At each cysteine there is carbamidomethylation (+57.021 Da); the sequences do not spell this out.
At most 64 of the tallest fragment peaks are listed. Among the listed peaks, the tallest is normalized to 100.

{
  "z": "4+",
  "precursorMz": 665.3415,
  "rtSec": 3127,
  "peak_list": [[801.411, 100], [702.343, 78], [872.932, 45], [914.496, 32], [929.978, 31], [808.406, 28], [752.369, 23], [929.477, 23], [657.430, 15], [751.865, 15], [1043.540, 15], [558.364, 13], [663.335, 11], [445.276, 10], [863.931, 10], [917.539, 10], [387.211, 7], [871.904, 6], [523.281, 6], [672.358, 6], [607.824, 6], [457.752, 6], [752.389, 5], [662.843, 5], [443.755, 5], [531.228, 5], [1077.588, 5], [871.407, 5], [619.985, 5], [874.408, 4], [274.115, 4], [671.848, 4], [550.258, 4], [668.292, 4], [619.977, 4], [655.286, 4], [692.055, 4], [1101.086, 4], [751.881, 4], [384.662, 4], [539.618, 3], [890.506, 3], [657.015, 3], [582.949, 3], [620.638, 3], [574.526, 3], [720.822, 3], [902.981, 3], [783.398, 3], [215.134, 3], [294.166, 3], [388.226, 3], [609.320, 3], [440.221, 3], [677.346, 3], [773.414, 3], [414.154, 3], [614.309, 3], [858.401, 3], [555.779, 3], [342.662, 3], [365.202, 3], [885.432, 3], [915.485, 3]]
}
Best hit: TTRVEDVLELCQHCPYVLNALK, probability 0.99
Monoisotopic mass: 2657.3305 Da
Mass error: +2.4 ppm
Backbone bonds with an ion: 13 of 21
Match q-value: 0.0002
From protein: HTH asnC-type domain-containing protein (NEF87_001334, A0ABY6HR49)
Location: 76-97
Species: Candidatus Lokiarchaeum
Precursor neutral mass: 2657.337 Da
Order not fixed by the main ion series: T1-E5, P15-Y16, N19-K22
Ion assignments:
294.166	b_5 2+
445.276	y_4
457.752	b_8 2+
531.228	internal ELCQ
558.364	y_5
607.824	y_10 2+
619.985	y_15 3+
657.430	y_6
663.335	y_11-NH3 2+
671.848	y_11 2+
702.343	b_6
751.865	y_12 2+
752.369	y_12 2+ 13C
773.414	a_7
783.398	b_7-H2O
801.411	b_7
808.406	y_13 2+
863.931	y_14-H2O 2+
871.407	b_14 2+
871.904	b_14 2+ 13C
872.932	y_14 2+
914.496	b_8
917.539	y_8
929.477	y_15 2+
929.978	y_15 2+ 13C
1043.540	b_9
1077.588	y_9

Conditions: Derived from Candidatus Lokiarchaeum ossiferum. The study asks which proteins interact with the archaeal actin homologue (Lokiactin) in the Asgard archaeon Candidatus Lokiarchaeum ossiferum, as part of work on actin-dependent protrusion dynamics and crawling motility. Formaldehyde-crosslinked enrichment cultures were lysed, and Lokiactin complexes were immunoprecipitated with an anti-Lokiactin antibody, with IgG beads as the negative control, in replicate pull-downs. Conditions of this sample: material: formaldehyde-crosslinked cell lysate; treatment: IgG beads (control); extract: immunoprecipitation, on-bead digest. Protease used: trypsin. Instrument for these spectra: timsTOF HT.